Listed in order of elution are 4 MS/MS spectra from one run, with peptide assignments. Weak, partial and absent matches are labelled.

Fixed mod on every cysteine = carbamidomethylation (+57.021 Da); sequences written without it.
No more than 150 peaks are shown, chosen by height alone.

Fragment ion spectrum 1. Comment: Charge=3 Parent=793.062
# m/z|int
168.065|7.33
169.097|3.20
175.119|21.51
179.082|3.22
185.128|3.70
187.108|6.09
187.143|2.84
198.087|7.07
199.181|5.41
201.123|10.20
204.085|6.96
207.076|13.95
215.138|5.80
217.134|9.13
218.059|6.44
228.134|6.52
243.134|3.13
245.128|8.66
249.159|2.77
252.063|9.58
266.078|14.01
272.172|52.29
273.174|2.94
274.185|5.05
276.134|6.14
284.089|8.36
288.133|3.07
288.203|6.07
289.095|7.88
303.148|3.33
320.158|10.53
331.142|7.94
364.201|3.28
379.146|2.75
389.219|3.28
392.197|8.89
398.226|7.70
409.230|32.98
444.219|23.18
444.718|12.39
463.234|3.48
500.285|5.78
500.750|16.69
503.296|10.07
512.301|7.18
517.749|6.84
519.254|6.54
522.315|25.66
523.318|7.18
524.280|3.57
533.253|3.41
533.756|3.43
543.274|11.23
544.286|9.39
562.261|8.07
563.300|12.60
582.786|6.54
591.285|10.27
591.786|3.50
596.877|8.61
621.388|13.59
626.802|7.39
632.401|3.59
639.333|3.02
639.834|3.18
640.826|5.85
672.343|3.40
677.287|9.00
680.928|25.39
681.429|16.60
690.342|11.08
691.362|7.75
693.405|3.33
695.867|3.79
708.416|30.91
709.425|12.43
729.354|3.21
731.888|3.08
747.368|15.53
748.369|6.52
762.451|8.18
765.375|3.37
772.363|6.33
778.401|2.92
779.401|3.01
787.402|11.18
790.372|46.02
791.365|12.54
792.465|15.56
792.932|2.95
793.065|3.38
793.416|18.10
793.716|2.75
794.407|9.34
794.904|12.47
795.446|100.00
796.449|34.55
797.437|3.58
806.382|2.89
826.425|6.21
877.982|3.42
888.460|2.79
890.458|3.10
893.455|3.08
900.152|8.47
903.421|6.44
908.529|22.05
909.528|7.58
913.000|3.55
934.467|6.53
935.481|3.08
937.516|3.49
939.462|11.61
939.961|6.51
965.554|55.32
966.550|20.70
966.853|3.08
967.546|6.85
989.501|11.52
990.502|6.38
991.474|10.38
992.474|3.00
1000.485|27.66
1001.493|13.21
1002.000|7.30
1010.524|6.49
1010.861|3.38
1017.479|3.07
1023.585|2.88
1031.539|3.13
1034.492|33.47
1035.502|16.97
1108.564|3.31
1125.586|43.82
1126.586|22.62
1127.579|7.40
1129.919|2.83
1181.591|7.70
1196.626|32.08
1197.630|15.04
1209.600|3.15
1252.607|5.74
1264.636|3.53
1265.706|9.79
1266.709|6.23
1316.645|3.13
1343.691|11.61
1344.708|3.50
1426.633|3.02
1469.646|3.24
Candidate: [Carbamyl]-GFKGEDLPFFACGISSVIHPR 0.70; alternatively none of these 0.30
Assigned peaks:
- 169.097: int. SV-H2O
- 175.119: y1
- 187.108: int. SV
- 201.123: int. IS
- 217.134: int. PF-CO
- 218.059: int. CG
- 245.128: int. PF
- 272.172: y2
- 273.174: y2 iso1
- 289.095: int. ACG
- 331.142: int. CGI
- 379.146: int. FAC
- 389.219: y7-H2O²⁺
- 392.197: int. PFF
- 398.226: y7²⁺
- 409.230: y3
- 444.219: b8²⁺
- 444.718: b8²⁺ iso1
- 463.234: int. PFFA
- 517.749: b9²⁺
- 522.315: y4
- 523.318: y4 iso1
- 562.261: b5
- 563.300: y10²⁺
- 591.285: b10²⁺
- 591.786: b10²⁺ iso1
- 621.388: y5
- 626.802: b11²⁺
- 672.343: y12²⁺
- 677.287: b6
- 708.416: y6
- 709.425: y6 iso1
- 772.363: b7-H2O
- 790.372: b7
- 793.065: parent³⁺
- 795.446: y7
- 796.449: y7 iso1
- 908.529: y8
- 909.528: y8 iso1
- 965.554: y9
- 966.550: y9 iso1
- 967.546: y9 iso2
- 1034.492: b9
- 1035.502: b9 iso1
- 1108.564: y10-NH3
- 1125.586: y10
- 1126.586: y10 iso1
- 1196.626: y11
- 1197.630: y11 iso1
- 1252.607: b11
- 1343.691: y12
- 1469.646: b13

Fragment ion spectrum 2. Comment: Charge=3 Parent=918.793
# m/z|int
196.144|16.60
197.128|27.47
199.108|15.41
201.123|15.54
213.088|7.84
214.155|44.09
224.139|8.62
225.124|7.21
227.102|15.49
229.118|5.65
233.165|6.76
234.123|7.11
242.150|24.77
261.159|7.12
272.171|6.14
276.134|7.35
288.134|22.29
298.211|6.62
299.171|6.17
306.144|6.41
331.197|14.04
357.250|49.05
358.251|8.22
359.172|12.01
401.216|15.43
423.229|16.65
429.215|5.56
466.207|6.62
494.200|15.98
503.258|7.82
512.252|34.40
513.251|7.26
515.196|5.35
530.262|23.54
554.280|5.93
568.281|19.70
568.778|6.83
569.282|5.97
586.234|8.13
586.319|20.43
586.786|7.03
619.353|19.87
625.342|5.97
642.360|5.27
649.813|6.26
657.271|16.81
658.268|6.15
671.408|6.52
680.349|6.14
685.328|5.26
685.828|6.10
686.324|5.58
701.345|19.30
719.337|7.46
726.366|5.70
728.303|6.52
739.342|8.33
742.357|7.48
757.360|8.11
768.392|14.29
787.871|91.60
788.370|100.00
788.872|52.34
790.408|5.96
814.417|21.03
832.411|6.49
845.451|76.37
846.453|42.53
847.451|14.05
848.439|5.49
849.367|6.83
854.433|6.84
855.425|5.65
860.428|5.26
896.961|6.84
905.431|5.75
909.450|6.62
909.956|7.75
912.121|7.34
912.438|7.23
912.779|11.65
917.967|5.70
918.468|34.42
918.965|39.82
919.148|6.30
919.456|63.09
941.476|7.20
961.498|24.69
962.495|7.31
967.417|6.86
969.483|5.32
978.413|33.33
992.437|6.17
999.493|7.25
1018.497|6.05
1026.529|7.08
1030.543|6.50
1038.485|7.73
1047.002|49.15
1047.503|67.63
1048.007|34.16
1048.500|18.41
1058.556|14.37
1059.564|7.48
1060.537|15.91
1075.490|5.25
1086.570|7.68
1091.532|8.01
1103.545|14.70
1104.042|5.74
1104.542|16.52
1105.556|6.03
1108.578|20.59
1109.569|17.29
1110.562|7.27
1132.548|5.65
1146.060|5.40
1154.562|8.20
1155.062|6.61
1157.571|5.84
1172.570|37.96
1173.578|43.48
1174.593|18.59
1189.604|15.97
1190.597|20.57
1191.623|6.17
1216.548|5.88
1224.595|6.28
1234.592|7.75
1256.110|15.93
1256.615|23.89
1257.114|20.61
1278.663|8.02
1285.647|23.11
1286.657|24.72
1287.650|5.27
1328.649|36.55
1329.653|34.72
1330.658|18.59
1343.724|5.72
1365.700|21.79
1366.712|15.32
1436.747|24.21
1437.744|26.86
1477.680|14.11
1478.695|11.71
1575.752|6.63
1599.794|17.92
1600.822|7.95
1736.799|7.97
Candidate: QLGFTLPDSGHYASGIFFLDNDPIK at M+2 0.99
PTMs: none; Molecular formula: C128H186N30O38; Theoretical neutral mass: 2751.3544 Da; Species: Nematostella vectensis
Assigned peaks:
- 214.155: a2
- 224.139: b2-H2O
- 225.124: b2-NH3
- 242.150: b2
- 288.134: int. GFT-H2O
- 299.171: b3
- 306.144: int. GFT
- 357.250: y3
- 358.251: y3 iso1
- 429.215: b4-NH3
- 494.200: int. PDSGH
- 530.262: b5-NH3
- 568.281: b11-H2O²⁺
- 568.778: b11-H2O²⁺ iso1
- 569.282: b11-H2O²⁺ iso2
- 586.319: y5
- 642.360: b6-H2O
- 649.813: b12-H2O²⁺
- 685.328: b13-H2O²⁺
- 685.828: b13-NH3²⁺
- 686.324: b13-NH3²⁺ iso1
- 701.345: y6
- 757.360: b15-H2O²⁺
- 854.433: b8-H2O
- 855.425: b8-NH3
- 860.428: y15-NH3²⁺
- 912.121: parent-H2O³⁺
- 941.476: b9-H2O
- 961.498: y8
- 962.495: y8 iso1
- 1038.485: y19-NH3²⁺
- 1047.002: y19²⁺
- 1047.503: y19²⁺ iso1
- 1048.007: y19²⁺ iso2
- 1048.500: y19²⁺ iso3
- 1091.532: y9-NH3
- 1103.545: y20²⁺
- 1104.042: y20²⁺ iso1
- 1104.542: y20²⁺ iso2
- 1108.578: y9
- 1256.110: y23²⁺
- 1256.615: y23²⁺ iso1
- 1257.114: y23²⁺ iso2
- 1278.663: y11
- 1365.700: y12
- 1366.712: y12 iso1
- 1436.747: y13
- 1437.744: y13 iso1
- 1599.794: y14

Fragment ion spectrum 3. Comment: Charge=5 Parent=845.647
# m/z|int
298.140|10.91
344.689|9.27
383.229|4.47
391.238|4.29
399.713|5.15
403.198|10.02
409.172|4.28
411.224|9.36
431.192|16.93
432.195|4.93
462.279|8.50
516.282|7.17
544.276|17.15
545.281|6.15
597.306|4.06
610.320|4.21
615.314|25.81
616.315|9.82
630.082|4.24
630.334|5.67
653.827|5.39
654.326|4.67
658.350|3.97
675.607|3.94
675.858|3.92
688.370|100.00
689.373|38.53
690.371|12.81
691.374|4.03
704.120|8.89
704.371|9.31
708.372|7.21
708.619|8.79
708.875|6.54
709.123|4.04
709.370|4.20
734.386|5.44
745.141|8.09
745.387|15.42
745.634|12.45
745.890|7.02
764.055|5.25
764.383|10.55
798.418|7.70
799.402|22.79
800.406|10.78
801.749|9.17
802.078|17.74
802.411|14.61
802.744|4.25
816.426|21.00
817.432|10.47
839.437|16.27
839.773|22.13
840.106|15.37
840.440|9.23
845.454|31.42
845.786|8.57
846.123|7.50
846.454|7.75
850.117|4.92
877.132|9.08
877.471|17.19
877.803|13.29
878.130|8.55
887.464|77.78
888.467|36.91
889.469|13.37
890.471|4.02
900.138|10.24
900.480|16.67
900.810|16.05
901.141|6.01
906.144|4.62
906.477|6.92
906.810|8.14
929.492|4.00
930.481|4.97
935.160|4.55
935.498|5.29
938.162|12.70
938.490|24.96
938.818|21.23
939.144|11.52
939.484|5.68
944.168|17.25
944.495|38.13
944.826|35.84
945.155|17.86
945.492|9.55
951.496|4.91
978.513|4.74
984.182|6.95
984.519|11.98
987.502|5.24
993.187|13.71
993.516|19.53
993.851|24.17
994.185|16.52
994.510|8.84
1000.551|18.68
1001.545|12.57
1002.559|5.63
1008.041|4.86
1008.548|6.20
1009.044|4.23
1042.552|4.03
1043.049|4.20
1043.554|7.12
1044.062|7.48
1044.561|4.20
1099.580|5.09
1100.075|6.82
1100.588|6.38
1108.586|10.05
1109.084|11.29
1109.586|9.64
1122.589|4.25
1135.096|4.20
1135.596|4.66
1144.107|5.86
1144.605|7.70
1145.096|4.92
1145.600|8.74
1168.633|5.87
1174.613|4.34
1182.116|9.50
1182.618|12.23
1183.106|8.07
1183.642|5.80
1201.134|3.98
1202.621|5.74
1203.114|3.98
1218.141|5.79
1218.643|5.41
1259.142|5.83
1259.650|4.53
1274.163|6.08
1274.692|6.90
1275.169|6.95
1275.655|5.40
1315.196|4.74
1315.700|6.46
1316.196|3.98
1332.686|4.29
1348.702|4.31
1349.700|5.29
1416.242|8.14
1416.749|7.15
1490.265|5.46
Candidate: MIPADFLAPIETHNPISNGLHHQILLSNFLAQPEALMK at M+3 0.45; alternatively MIPADFLAPIETHNPISN[Deamidated]GLHHQILLSNFLAQPEALMK at M+2 0.35; alternatively none of these 0.20
Either deamidation, or the instrument picked a heavier isotope.
Assigned peaks (top candidate):
- 298.140: int. PEA
- 344.689: y6²⁺
- 391.238: y3
- 399.713: y7-H2O²⁺
- 411.224: int. APIE
- 431.192: int. PADF
- 432.195: int. PADF iso1
- 462.279: y4
- 544.276: int. PADFL
- 545.281: int. PADFL iso1
- 615.314: int. PADFLA
- 616.315: int. PADFLA iso1
- 688.370: y6
- 689.373: y6 iso1
- 690.371: y6 iso2
- 691.374: y6 iso3
- 798.418: y7-H2O
- 799.402: y7-NH3
- 800.406: y7-NH3 iso1
- 816.426: y7
- 817.432: y7 iso1
- 887.464: y8
- 888.467: y8 iso1
- 889.469: y8 iso2
- 890.471: y8 iso3
- 938.490: b9-H2O
- 987.502: b27³⁺
- 1000.551: y9
- 1001.545: y9 iso1
- 1135.096: b21²⁺
- 1135.596: b21²⁺ iso1
- 1315.196: b24-H2O²⁺
- 1315.700: b24-H2O²⁺ iso1
- 1316.196: b24-H2O²⁺ iso2
- 1348.702: y12
- 1349.700: y12 iso1

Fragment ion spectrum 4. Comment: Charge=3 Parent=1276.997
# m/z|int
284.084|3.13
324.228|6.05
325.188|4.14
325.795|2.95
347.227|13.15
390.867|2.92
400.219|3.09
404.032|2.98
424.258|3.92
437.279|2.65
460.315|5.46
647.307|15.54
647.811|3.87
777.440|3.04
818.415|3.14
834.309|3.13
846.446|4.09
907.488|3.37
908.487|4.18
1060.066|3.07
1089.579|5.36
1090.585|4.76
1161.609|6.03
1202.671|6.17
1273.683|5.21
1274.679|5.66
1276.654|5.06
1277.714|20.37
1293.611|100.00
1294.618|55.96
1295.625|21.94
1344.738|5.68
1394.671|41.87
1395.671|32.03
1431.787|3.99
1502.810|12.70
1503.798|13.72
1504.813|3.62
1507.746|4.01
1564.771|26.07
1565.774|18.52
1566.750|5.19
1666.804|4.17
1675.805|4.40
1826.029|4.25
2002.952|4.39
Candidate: MKYPNLVTAALAASAPILYFQGLTPCEGFNEIVTK at M+1 0.90
PTMs: only the fixed ones; Molecular formula: C176H275N41O50S2; Theoretical neutral mass: 3826.9678 Da; Species: Nematostella vectensis
Assigned peaks:
- 324.228: int. PIL
- 325.188: int. PNL
- 347.227: y3
- 400.219: int. QGLT
- 424.258: int. PNLV
- 460.315: y4
- 647.307: y11²⁺
- 647.811: y11²⁺ iso1
- 846.446: b7
- 907.488: y8
- 908.487: y8 iso1
- 1060.066: b20-NH3²⁺
- 1089.579: b10
- 1090.585: b10 iso1
- 1202.671: b11
- 1273.683: b12
- 1274.679: b12 iso1
- 1293.611: y11
- 1294.618: y11 iso1
- 1295.625: y11 iso2
- 1344.738: b13
- 1394.671: y12
- 1395.671: y12 iso1
- 1431.787: b14
- 1502.810: b15
- 1507.746: y13
- 1564.771: y14
- 1565.774: y14 iso1
- 1675.805: y15-NH3
- 1826.029: b18
- 2002.952: y17

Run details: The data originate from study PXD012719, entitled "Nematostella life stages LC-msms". Organism(s): Nematostella vectensis. Digestion enzyme: trypsin. Instrument: Q Exactive (fragmentation by HCD).